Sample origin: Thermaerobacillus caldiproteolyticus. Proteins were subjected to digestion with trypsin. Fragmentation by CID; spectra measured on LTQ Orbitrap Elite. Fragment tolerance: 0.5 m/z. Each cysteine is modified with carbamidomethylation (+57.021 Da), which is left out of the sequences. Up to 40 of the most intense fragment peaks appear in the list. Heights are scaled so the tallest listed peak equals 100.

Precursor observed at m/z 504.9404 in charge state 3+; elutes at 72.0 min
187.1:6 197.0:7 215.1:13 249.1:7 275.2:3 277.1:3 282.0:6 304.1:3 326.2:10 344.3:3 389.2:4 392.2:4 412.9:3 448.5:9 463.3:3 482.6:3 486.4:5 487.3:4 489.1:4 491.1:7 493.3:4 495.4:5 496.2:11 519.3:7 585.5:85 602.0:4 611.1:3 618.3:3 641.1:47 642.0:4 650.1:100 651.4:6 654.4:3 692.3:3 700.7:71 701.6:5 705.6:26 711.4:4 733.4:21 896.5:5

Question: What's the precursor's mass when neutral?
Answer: Mass (neutral) 1511.799 Da, computed as (m/z − 1.00728) × 3.

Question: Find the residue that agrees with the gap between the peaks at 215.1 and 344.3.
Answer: Observed difference: 129.2. Matching residue: glutamate (E). Residue mass: 129.0.

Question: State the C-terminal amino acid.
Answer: Lysine [K].

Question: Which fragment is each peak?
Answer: [(275.2, "y2"), (654.4, "y5"), (711.4, "y6"), (412.9, "y7++"), (463.3, "y8++"), (585.5, "y10++"), (650.1, "y11++"), (700.7, "y12++"), (215.1, "b2"), (344.3, "b3"), (641.1, "y11-H2O++"), (197.0, "b2-H2O"), (326.2, "b3-H2O"), (187.1, "a2")]

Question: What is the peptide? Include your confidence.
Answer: {"ITEPFTIGIHEQK": "99%"}

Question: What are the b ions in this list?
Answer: b2 and b3.